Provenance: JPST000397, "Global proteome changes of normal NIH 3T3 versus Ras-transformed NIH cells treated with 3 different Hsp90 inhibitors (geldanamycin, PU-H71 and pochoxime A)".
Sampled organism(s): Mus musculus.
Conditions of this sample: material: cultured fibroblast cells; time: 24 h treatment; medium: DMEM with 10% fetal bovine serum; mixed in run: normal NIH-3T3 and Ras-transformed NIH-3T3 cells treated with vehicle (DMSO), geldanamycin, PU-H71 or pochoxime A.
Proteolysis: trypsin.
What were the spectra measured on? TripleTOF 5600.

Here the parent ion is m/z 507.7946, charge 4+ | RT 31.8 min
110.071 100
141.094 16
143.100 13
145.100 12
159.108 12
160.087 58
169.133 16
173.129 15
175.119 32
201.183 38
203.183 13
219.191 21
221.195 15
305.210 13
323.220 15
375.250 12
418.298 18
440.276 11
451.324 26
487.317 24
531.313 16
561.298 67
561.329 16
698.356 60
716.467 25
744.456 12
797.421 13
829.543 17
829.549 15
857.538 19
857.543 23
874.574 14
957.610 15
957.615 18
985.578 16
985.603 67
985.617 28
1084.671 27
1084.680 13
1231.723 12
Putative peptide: [+304.2054]-SRPVLQVFVHGESLR [confident]
Modified residues: an iTRAQ 8-plex tag on the N-terminus
Explained intensity: 50%
Bond coverage: 8 of 14
Protein's organism: Mus musculus
Order not fixed by the main ion series: S1-V4, G11-L14
Assignments:
110.071 100 Imm-H
141.094 16 none
143.100 13 none
145.100 12 none
159.108 12 none
160.087 58 none
169.133 16 none
173.129 15 none
175.119 32 y1
201.183 38 none
203.183 13 none
219.191 21 none
221.195 15 none
305.210 13 tag ion
323.220 15 none
375.250 12 none
418.298 18 none
440.276 11 none
451.324 26 none
487.317 24 none
531.313 16 b2-NH3
561.298 67 y5
561.329 16 none
698.356 60 y6
716.467 25 a4
744.456 12 b4
797.421 13 y7
829.543 17 none
829.549 15 a5
857.538 19 none
857.543 23 b5
874.574 14 none
957.610 15 a6
957.615 18 none
985.578 16 none
985.603 67 b6
985.617 28 none
1084.671 27 none
1084.680 13 b7
1231.723 12 b8